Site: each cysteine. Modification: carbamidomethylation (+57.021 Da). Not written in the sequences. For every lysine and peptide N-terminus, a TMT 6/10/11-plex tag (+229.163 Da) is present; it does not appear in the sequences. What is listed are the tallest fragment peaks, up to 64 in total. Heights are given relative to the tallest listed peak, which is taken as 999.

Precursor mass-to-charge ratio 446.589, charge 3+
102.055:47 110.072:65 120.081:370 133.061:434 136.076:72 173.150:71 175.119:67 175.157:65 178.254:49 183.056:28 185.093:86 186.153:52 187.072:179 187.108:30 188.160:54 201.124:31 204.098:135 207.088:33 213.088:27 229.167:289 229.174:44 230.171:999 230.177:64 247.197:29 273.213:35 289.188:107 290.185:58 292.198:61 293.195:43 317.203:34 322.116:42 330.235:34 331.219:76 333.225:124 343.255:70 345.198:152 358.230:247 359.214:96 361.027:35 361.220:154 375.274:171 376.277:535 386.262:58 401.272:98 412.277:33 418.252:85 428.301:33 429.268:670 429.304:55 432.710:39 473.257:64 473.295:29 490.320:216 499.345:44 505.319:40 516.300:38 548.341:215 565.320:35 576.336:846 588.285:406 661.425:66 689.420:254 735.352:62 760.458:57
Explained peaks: 376.277 -> y1 +K, 490.320 -> y2 +N, 345.198 -> b1 +D, 473.257 -> b2 +Q, 588.285 -> b3 +D, 735.352 -> b4 +F, 473.295 -> y2-NH3, 317.203 -> a1, 120.081 -> F immonium, 230.171 -> cleaved tag
Putative IDs:
1. DQDFINK: very strong, 98%
PTMs: only the fixed ones
Formula: C54[13C]8H98N12[15N]2O18
Explained intensity: 32%
Bonds covered: 6 of 6
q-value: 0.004
Protein match: Uncharacterized protein (Dhaf_0623, B8FV43)
Precursor neutral mass: 1336.745 Da
Stretches of unproven order: none

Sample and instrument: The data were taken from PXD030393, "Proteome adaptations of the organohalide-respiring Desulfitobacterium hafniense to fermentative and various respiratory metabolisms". The specimen is from Desulfitobacterium hafniense DCB-2. Experimental condition: strain: DCB-2; material: cells; extract: OFF-Gel peptide fraction; fraction: 01. Protease: trypsin. The spectra come from Orbitrap Fusion Lumos, and fragmentation was by HCD.